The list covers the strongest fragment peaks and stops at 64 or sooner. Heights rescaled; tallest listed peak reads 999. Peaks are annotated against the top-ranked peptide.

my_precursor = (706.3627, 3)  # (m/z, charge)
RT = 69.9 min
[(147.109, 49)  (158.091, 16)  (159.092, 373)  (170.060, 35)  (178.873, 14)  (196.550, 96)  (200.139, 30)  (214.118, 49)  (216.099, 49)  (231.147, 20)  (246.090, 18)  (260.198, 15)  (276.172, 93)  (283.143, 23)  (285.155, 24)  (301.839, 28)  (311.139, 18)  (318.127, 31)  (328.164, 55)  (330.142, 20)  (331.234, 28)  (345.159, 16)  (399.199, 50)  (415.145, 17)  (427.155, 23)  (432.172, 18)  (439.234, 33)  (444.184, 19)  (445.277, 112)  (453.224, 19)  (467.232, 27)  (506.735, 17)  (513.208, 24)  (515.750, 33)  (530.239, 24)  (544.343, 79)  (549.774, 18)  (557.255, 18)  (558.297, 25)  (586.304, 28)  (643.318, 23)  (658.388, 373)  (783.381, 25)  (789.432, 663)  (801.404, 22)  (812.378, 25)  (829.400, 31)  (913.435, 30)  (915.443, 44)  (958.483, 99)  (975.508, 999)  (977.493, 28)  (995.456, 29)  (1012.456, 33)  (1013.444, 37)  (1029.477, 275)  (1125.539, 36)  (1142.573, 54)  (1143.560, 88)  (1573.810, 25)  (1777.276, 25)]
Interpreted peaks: {"y2": 260.198, "y3": 331.234, "y4": 445.277, "y5": 544.343, "y6": 658.388, "y7": 789.432, "y8": 975.508, "b2": 276.172, "b3": 439.234, "b4": 586.304, "b6": 801.404, "b7": 915.443, "b8": 1029.477, "b9": 1142.573, "y8-NH3": 958.483, "b6-H2O": 783.381, "b8-NH3": 1012.456, "b8-NH3^2": 506.735, "b9-NH3": 1125.539, "internal-NV": 214.118, "internal-NT": 216.099, "internal-MN": 246.090, "internal-YF-CO": 283.143, "internal-VNA": 285.155, "internal-YF": 311.139, "internal-WM": 318.127, "internal-NVN": 328.164, "internal-NTN": 330.142, "internal-MNV": 345.159, "internal-NVNA": 399.199, "internal-WMN": 432.172, "internal-NTNN": 444.184, "imm W": 159.092}
Best candidate: FKYFNTNNIWMNVNAIK, 0.99
Modified residues: none
Cleavages seen: 13 of 16
Protein match: UTP--glucose-1-phosphate uridylyltransferase (SMACR_04810, A0A8S8ZWD4)
Neutral mass: 2116.066 Da
Order taken from the database: F1-K2, N5-T6, I16-K17

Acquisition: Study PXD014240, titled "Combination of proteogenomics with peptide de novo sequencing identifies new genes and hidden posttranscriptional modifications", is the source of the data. Sample organism: Sordaria macrospora. The sample: strain: R19027 (wild type); genotype: wild type; genome: PRJNA391581; material: mycelium; time: 7 days; medium: BMM liquid medium; method: trypsin digestion, pH 8. The peptides result from digestion with trypsin.